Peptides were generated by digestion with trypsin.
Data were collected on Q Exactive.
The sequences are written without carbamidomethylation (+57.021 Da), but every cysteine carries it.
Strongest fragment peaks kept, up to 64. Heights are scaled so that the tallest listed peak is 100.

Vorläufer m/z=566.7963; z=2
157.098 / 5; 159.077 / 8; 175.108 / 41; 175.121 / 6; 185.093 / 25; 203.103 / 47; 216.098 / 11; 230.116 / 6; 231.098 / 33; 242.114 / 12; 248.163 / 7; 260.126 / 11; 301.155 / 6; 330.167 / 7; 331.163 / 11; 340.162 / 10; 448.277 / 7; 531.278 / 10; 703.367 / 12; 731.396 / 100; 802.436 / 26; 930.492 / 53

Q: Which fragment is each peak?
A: 248.163 (y2+ +TK), 448.277 (y4+ +SL), 731.396 (y7+ +PGE), 802.436 (y8+ +A), 930.492 (y10+ +GA), 203.103 (b2+ +TT), 260.126 (b3+ +G), 331.163 (b4+ +A), 185.093 (b2-H2O+), 242.114 (b3-H2O+), 175.108 (a2+), 159.077 (int. TG), 230.116 (int. TGA), 330.167 (int. ESL)

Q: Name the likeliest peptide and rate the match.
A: TTGAAPGESLTK, 99%

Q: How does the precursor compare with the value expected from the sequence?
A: That is an error of +0.8 ppm, since the calculated m/z is 566.7959.